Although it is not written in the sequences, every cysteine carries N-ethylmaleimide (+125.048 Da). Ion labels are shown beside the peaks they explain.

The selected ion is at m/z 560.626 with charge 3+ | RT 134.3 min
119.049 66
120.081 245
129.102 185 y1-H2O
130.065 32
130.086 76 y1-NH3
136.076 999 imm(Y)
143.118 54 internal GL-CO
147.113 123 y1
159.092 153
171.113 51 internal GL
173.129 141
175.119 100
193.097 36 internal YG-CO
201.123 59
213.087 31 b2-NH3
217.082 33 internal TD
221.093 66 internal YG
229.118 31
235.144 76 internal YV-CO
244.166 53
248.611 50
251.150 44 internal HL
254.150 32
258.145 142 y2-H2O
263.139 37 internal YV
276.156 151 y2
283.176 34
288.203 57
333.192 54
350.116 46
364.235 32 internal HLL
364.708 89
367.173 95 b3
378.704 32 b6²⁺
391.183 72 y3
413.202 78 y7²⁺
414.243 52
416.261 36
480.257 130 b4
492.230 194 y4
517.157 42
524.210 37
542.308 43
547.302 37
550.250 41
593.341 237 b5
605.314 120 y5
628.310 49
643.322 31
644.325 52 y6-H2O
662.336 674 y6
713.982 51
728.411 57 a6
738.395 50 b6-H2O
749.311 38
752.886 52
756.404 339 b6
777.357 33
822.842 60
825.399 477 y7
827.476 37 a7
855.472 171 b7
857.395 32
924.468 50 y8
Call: TQHLLYVYGLTDEK
ID confidence: 99%
Other contenders: none in contention
Mods: none | Elemental formula: C77H118N18O24 | Explained intensity: 73% | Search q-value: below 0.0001 | Species: Drosophila melanogaster | Measured neutral mass: 1678.856 Da | Order not fixed by the main ion series: T1-H3
Probably co-isolated: KNWILTGSDDMQIR (3+), giving y1 175.119, y2 288.203, y3 416.261, b4 542.308, y4 547.302, y6 777.357

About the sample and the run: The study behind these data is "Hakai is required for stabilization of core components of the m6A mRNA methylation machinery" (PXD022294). The analysed material came from Drosophila melanogaster. Sample conditions: strain: S2R+; material: cells; genotype: control knockdown (lacZ dsRNA). Digestion enzyme: trypsin. Mass spectrometer: Q Exactive Plus. Fragmentation method: HCD.